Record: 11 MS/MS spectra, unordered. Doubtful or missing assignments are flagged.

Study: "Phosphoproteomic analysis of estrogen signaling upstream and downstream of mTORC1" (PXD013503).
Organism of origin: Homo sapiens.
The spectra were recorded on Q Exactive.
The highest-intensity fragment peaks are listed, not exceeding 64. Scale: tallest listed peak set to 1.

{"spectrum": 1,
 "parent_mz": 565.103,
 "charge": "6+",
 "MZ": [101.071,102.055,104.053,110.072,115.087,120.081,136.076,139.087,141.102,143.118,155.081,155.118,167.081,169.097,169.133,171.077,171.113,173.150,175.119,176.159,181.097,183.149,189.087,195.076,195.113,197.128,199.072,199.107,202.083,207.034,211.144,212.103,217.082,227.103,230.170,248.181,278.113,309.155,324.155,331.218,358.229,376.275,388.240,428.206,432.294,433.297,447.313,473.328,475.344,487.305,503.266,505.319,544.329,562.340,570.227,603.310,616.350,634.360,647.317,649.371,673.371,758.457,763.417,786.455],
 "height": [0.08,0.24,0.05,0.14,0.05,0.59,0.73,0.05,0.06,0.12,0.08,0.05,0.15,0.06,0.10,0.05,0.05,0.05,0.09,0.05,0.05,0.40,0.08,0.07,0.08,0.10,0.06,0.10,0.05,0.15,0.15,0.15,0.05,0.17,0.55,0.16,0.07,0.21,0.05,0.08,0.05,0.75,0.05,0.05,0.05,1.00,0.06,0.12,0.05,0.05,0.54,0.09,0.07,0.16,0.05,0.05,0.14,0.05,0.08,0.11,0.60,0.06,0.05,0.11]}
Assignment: none found
Measured neutral mass: 3384.574 Da

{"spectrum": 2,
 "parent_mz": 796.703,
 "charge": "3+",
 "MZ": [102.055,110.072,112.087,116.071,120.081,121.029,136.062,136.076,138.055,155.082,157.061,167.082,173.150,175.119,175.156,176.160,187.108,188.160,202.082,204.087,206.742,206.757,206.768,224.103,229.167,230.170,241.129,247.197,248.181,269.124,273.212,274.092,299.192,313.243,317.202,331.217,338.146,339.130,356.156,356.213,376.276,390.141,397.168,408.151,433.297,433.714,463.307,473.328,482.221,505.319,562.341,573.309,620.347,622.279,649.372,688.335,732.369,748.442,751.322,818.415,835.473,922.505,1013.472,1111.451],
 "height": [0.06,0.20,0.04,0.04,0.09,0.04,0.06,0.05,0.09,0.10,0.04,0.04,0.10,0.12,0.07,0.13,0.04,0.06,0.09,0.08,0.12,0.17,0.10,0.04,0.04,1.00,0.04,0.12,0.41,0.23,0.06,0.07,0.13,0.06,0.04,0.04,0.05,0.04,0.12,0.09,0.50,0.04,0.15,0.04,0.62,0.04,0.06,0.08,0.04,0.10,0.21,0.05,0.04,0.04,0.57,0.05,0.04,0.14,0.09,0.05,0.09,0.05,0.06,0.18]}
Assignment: (+229.16)-S(+79.97)PQESTGDPGNSSSVSEGK(+229.16)
How sure: 0.98
Alternatives: none in contention
Chemical formula: C88[13C]8H157N24[15N]2O42P
Backbone bonds with an ion: 11 of 18
Measured neutral mass: 2387.087 Da
Fragment matches: 230.17 [tag ion], 433.30 [y2], 649.37 [y4], 376.28 [y1], 269.12 [PGN internal], 562.34 [y3], 1111.45 [b8], 397.17 [b1], 748.44 [y5], 356.16 [PGNS internal], 835.47 [y6], 751.32 [b4], 102.06 [immonium E], 1013.47 [b8-H3PO4], 922.51 [y7], 688.34 [y12-NH3++], 622.28 [b3]

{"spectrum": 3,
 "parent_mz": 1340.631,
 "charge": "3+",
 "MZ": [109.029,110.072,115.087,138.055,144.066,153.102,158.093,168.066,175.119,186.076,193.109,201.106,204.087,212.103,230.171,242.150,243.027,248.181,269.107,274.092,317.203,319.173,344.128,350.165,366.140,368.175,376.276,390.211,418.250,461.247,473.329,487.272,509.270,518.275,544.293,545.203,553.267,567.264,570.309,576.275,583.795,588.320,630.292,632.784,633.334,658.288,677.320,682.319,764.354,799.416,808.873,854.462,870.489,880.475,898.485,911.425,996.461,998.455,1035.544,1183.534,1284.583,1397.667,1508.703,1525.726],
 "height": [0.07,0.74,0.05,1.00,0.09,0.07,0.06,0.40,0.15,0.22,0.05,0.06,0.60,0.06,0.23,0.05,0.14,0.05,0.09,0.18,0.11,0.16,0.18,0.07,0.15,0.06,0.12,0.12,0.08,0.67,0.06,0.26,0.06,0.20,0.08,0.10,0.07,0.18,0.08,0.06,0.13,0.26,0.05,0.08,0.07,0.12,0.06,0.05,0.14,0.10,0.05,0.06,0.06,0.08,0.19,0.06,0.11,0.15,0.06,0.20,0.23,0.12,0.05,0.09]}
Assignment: unassigned
Measured neutral mass: 4018.871 Da

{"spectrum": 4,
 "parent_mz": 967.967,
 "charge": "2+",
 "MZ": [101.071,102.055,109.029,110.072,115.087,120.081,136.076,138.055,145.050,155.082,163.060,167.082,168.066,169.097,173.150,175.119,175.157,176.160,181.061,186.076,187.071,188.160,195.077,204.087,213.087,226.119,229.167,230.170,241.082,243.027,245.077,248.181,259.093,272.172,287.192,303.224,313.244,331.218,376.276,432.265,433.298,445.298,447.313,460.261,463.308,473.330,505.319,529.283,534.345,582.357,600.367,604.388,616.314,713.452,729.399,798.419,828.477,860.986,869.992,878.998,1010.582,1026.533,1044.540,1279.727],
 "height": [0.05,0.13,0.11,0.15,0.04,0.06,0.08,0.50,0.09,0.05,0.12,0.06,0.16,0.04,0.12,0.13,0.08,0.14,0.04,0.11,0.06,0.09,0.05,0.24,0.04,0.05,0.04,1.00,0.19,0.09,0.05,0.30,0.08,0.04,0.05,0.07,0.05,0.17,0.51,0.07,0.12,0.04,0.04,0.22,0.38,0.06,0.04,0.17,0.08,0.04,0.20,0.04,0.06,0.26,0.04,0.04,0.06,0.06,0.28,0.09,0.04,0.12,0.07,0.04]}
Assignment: (+229.16)-TES(+79.97)SLS(+79.97)LDIHSK(+229.16)
How sure: 0.80
Alternatives: (+229.16)-TESS(+79.97)LS(+79.97)LDIHSK(+229.16) 0.20
Measured neutral mass: 1933.919 Da
Fragment matches (best match): 230.17 [tag ion], 376.28 [y1], 463.31 [y2], 713.45 [y4], 460.26 [b2], 600.37 [y3], 529.28 [b3-H3PO4], 331.22 [b1], 110.07 [immonium H], 102.06 [immonium E], 432.27 [a2], 303.22 [a1], 616.31 [b4-H3PO4], 828.48 [y5], 1010.58 [y7-H3PO4], 445.30 [y2-H2O], 729.40 [b5-H3PO4], 582.36 [y3-H2O]

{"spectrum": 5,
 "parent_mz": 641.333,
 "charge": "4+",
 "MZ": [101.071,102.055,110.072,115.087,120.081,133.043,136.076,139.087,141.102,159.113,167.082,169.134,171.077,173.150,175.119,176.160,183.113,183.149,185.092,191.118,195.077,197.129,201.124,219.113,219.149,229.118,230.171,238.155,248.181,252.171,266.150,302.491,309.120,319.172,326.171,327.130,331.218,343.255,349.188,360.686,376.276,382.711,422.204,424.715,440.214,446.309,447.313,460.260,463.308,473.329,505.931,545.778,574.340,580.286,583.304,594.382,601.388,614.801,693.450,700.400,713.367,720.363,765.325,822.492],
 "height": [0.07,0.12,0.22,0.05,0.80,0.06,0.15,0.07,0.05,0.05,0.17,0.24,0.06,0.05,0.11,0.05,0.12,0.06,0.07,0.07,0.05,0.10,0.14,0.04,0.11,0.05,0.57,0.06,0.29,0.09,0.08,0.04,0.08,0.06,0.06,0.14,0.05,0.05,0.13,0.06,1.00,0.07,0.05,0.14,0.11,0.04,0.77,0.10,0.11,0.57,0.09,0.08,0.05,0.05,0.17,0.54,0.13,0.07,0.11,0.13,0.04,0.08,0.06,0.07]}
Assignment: (+229.16)-THDHQLESSLS(+79.97)PVEVFAK(+229.16)
How sure: 0.50
Alternatives: (+229.16)-THDHQLES(+79.97)SLSPVEVFAK(+229.16) 0.40; (+229.16)-THDHQLESS(+79.97)LSPVEVFAK(+229.16) 0.10
Measured neutral mass: 2561.303 Da
Fragment matches (best match): 376.28 [y1], 120.08 [immonium F], 447.31 [y2], 230.17 [tag ion], 594.38 [y3], 169.13 [PV-CO internal], 110.07 [immonium H], 583.30 [b3], 424.72 [b5++], 201.12 [SL internal], 102.06 [immonium E], 183.11 [SL-H2O internal], 693.45 [y4], 197.13 [PV internal], 545.78 [b7++], 720.36 [b4], 822.49 [y5], 191.12 [FA-CO internal], 101.07 [immonium Q], 326.17 [PVE internal], 360.69 [b4++], 331.22 [b1], 229.12 [VE internal], 580.29 [b8-H2O++], 219.11 [FA internal]

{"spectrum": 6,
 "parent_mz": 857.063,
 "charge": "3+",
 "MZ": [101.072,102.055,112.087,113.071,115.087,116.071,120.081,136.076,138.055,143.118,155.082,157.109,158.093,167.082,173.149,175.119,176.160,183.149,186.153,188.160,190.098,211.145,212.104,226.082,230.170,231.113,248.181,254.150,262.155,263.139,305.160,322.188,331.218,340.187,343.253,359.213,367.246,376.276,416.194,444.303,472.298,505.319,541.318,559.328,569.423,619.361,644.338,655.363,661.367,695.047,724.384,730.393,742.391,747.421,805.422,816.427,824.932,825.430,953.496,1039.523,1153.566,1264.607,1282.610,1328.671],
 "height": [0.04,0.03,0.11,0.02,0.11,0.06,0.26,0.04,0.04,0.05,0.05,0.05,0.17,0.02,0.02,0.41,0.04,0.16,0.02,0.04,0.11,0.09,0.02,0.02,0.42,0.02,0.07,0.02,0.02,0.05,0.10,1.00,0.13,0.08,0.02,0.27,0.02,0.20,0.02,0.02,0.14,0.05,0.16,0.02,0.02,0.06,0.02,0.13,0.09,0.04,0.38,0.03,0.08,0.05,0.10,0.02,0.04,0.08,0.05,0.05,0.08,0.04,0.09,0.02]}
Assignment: none found
Measured neutral mass: 2568.167 Da

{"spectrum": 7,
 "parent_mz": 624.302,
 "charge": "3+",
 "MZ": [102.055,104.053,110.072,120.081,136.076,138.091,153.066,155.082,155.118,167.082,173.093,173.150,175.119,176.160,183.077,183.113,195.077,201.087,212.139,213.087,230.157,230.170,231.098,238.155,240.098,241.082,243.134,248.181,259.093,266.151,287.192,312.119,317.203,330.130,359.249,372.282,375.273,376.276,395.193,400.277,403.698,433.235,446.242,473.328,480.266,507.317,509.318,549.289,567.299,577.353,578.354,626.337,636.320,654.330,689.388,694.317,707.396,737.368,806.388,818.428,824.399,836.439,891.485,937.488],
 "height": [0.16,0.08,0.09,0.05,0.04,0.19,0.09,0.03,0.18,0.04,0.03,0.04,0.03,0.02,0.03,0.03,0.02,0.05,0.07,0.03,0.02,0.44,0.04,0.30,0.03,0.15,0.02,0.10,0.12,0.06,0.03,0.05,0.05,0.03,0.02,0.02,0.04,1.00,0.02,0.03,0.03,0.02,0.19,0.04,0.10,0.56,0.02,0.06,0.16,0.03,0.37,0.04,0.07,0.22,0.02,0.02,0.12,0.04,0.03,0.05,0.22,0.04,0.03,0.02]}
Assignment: (+229.16)-SYSSTS(+79.97)IEEAMK(+229.16)
How sure: 0.55
Alternatives: (+229.16)-SYSST(+79.97)SIEEAMK(+229.16) 0.35
Measured neutral mass: 1869.884 Da
Fragment matches (best match): 376.28 [y1], 507.32 [y2], 230.17 [tag ion], 578.35 [y3], 824.40 [b6-H3PO4], 654.33 [b4], 567.30 [b3], 102.06 [immonium E], 241.08 [EE-H2O internal], 259.09 [EE internal], 707.40 [y4], 480.27 [b2], 104.05 [immonium M], 636.32 [b4-H2O], 549.29 [b3-H2O], 317.20 [b1], 312.12 [EEA-H2O internal], 201.09 [EA internal], 818.43 [y5-H2O], 231.10 [EE-CO internal], 626.34 [a4], 737.37 [b5-H2O], 836.44 [y5], 136.08 [immonium Y], 330.13 [EEA internal], 173.09 [EA-CO internal], 183.08 [EA-H2O internal], 243.13 [IE internal], 937.49 [b7-H3PO4], 689.39 [y4-H2O], 359.25 [y1-NH3]

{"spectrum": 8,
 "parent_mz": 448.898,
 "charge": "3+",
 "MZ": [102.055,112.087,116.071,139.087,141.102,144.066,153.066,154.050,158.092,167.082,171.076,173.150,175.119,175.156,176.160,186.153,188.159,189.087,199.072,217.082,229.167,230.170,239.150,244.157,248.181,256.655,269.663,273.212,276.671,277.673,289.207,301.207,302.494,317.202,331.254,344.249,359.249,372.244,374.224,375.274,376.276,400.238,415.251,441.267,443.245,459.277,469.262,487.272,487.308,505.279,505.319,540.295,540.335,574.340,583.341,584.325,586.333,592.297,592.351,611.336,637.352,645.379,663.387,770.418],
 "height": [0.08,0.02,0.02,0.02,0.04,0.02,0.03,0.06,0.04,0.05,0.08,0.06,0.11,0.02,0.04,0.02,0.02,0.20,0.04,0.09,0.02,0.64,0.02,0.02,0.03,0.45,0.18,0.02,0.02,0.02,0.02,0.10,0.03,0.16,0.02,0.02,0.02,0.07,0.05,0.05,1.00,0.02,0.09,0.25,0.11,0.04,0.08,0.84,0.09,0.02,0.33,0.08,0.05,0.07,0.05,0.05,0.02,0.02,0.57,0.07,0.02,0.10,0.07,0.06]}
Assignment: (+229.16)-STS(+79.97)PASEK(+229.16)
How sure: 0.80
Alternatives: (+229.16)-ST(+79.97)SPASEK(+229.16) 0.15
Measured neutral mass: 1343.672 Da
Fragment matches (best match): 376.28 [y1], 487.27 [b3-H3PO4], 230.17 [tag ion], 592.35 [y3], 505.32 [y2], 189.09 [SE-CO internal], 317.20 [b1], 645.38 [y4-H2O], 487.31 [y2-H2O], 217.08 [SE internal], 102.06 [immonium E], 574.34 [y3-H2O], 663.39 [y4], 584.33 [b4-H3PO4], 199.07 [SE-H2O internal], 244.16 [y2-H2O++], 359.25 [y1-NH3], 400.24 [b2-H2O], 289.21 [a1]

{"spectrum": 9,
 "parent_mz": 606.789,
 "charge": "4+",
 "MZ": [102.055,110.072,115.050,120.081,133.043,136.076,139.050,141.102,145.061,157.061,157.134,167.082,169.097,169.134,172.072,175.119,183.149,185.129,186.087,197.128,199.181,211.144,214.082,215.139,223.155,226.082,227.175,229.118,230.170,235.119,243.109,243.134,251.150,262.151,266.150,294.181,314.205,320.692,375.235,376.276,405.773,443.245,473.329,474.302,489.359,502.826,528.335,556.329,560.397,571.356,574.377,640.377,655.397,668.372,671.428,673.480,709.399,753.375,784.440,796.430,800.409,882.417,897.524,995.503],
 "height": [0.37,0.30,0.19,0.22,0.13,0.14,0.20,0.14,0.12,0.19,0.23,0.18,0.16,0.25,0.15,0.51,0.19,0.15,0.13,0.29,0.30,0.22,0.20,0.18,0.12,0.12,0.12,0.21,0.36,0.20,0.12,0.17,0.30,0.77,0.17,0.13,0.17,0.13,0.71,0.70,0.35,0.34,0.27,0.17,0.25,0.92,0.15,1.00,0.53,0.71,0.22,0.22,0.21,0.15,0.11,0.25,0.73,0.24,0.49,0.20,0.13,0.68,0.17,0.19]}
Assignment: none found
Measured neutral mass: 2423.127 Da

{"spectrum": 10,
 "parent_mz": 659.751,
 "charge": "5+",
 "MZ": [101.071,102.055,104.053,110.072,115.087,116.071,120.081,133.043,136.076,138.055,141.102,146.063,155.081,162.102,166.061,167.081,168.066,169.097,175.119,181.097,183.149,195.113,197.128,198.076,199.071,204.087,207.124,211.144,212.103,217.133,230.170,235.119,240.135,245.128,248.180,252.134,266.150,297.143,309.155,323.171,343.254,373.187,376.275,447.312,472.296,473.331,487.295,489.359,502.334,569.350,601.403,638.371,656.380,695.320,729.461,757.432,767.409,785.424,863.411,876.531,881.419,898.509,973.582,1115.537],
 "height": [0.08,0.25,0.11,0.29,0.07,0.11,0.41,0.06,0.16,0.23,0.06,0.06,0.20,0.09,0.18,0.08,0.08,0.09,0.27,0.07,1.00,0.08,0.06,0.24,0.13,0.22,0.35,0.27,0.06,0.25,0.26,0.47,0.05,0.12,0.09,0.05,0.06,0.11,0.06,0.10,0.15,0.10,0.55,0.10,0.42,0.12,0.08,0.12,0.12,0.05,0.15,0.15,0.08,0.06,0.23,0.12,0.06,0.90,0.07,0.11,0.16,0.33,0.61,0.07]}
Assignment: unidentified
Measured neutral mass: 3293.719 Da

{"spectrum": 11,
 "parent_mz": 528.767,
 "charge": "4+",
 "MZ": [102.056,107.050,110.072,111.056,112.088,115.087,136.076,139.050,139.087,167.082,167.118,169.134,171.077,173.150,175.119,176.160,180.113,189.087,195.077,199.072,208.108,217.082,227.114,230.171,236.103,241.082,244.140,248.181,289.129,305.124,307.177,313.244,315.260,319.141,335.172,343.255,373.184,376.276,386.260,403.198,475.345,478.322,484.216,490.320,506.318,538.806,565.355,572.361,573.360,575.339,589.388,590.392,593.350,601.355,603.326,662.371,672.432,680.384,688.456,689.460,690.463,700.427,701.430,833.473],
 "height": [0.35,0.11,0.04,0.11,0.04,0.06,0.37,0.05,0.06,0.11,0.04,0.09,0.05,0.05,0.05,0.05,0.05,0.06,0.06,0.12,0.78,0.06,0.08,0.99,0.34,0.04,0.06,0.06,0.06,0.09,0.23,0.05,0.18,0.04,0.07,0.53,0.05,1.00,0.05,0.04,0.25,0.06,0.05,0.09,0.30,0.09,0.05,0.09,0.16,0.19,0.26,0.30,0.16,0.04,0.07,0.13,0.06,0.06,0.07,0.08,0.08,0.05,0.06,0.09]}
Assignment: (+229.16)-LYSSEESRPYT(+79.97)NK(+229.16)
How sure: 0.90
Alternatives: (+229.16)-LYSSEES(+79.97)RPYTNK(+229.16) 0.05
Chemical formula: C84[13C]8H145N20[15N]2O32P
Backbone bonds with an ion: 6 of 12
Measured neutral mass: 2111.039 Da
Fragment matches (best match): 376.28 [y1], 230.17 [tag ion], 343.26 [b1], 136.08 [immonium Y], 102.06 [immonium E], 506.32 [b2], 575.34 [b3-H2O], 315.26 [a1], 573.36 [y3-H3PO4], 593.35 [b3], 662.37 [b4-H2O], 833.47 [y5-H3PO4], 490.32 [y2], 538.81 [y7-H3PO4++], 603.33 [y8-H3PO4++], 680.38 [b4], 478.32 [a2], 373.18 [ESR internal], 565.36 [a3], 112.09 [immonium R-NH3]